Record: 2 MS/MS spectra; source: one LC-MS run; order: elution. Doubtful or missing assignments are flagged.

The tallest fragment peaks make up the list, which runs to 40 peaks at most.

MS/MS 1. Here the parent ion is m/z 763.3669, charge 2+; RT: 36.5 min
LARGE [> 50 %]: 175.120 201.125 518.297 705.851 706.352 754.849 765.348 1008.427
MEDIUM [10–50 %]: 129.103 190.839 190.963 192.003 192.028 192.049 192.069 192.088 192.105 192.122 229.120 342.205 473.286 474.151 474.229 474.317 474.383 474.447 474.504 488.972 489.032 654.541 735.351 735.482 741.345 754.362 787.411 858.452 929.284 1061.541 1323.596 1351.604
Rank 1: unassigned

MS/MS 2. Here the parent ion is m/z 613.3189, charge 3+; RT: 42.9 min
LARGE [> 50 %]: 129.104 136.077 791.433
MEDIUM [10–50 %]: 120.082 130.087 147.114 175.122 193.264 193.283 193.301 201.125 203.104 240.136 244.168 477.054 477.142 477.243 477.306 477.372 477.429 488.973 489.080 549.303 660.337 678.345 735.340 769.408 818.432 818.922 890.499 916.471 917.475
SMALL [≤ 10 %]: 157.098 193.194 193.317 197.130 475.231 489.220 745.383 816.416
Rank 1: TTSKEELHVLESLSSR, carrying a sodium ion in place of a proton (+21.982 Da) at an undetermined site
Reliability: 0.40
Ion assignments: 175.122 [y1], 549.303 [y5], 678.345 [y6], 791.433 [y7], 890.499 [y8], 818.432 [y14^2+], 203.104 [b2], 745.383 [b13^2+], 660.337 [y6-H2O]

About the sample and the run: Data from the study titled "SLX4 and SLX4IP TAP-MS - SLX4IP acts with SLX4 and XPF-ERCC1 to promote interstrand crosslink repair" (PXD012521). The biological source of the sample is Homo sapiens. Conditions of this sample: strain: HEK293T; material: cells; genotype: stable expression of C-terminal SFB-tagged SLX4IP; treatment: mitomycin C; dose: 100 ng/ml; time: 24 h; extract: tandem affinity purification (streptavidin and S-protein beads). Digestion: trypsin. MS/MS on Q Exactive, fragmentation by HCD.